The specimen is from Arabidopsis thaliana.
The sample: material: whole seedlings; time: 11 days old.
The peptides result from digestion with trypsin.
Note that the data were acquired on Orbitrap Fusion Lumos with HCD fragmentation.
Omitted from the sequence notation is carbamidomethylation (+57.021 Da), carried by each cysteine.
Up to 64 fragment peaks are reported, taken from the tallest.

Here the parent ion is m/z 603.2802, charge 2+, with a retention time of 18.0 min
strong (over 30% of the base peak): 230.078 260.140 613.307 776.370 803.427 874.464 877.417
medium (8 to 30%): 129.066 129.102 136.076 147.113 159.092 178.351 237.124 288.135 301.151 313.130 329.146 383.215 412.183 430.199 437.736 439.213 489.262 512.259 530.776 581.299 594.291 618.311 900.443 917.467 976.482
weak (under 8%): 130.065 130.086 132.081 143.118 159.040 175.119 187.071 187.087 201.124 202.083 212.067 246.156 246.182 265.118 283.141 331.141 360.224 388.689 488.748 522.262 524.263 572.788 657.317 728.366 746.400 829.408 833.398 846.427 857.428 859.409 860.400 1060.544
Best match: (+43.01)-DAVTYTEHAR
Reliability: 0.80
Fragment ions: immonium Y 136.076, b1 159.040, y1 175.119, int VT 201.124, a2 202.083, b2-H2O 212.067, b2 230.078, int TY-CO 237.124, y2 246.156, int TY 265.118, a3 301.151, b3 329.146, y3 383.215, y6^2+ 388.689, b4-H2O 412.183, y7^2+ 439.213, y8^2+ 488.748, y4 512.259, y9^2+ 524.263, y5 613.307, y6 776.370, y7-H2O 859.409, y7 877.417, y8 976.482